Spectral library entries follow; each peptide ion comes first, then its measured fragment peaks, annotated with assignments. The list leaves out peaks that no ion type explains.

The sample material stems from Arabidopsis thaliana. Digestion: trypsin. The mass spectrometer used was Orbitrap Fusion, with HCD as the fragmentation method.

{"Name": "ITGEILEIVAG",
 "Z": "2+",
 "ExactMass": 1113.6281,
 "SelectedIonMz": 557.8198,
 "peaks": [[86.097, 92, "imm(L/I)"], [143.119, 11, "VA-CO internal"], [147.078, 74, "y2"], [171.114, 13, "VA internal"], [187.146, 12, "a2"], [215.139, 11, "b2"], [243.138, 17, "EI internal"], [246.148, 10, "y3"], [288.122, 11, "TGE internal"], [300.159, 11, "GEI internal"], [356.225, 17, "EIL internal"], [383.195, 9, "b4-H2O"], [401.211, 32, "b4"], [413.248, 8, "GEIL internal"], [469.311, 10, "ILEI internal"], [486.296, 7, "a5"], [496.281, 9, "b5-H2O"], [514.297, 34, "b5"], [627.380, 24, "b6"], [728.429, 17, "a7"], [738.412, 24, "b7-H2O"], [756.426, 100, "b7"], [851.497, 13, "b8-H2O"], [869.517, 27, "b8"]]}
Est. probability: 90%
Competing matches: ITGELLEIVAG [10%]

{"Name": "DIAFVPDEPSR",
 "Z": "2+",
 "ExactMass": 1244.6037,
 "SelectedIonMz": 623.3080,
 "peaks": [[86.096, 3, "imm(L/I)"], [120.080, 6, "imm(F)"], [175.118, 3, "y1"], [191.117, 6, "AF-CO internal"], [201.123, 41, "a2"], [219.112, 10, "AF internal"], [229.118, 37, "b2"], [300.155, 53, "b3"], [318.180, 2, "AFV internal"], [342.127, 2, "PDE internal"], [342.176, 3, "y3-NH3"], [350.666, 13, "y6++"], [359.203, 13, "y3"], [400.201, 2, "y7++"], [419.228, 4, "a4"], [447.223, 13, "b4"], [470.231, 2, "y4-H2O"], [488.245, 31, "y4"], [518.294, 2, "a5"], [546.289, 2, "b5"], [603.274, 2, "y5"], [683.297, 4, "y6-NH3"], [700.323, 100, "y6"], [799.391, 28, "y7"], [946.456, 21, "y8"], [1017.492, 18, "y9"]]}
Est. probability: 99%

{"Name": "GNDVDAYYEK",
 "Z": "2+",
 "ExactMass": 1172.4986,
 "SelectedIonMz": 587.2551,
 "peaks": [[129.102, 7, "y1-H2O"], [130.086, 6, "y1-NH3"], [136.075, 20, "imm(Y)"], [147.112, 12, "y1"], [155.045, 18, "b2-NH3"], [172.071, 34, "b2"], [187.107, 11, "DV-CO internal"], [215.103, 4, "DV internal"], [230.077, 6, "ND internal"], [258.144, 15, "y2-H2O"], [269.088, 7, "b3-H2O"], [270.072, 19, "b3-NH3"], [276.155, 18, "y2"], [287.098, 50, "b3"], [293.113, 7, "YE internal"], [299.139, 4, "YY-CO internal"], [327.134, 4, "YY internal"], [330.129, 5, "DVD internal"], [350.134, 21, "DAY internal"], [369.141, 5, "b4-NH3"], [401.167, 7, "DVDA internal"], [439.218, 36, "y3"], [513.197, 6, "DAYY internal"], [602.281, 23, "y4"], [673.317, 32, "y5"], [770.335, 4, "y6-H2O"], [788.344, 100, "y6"], [887.412, 23, "y7"], [1002.438, 27, "y8"]]}
Est. probability: 99%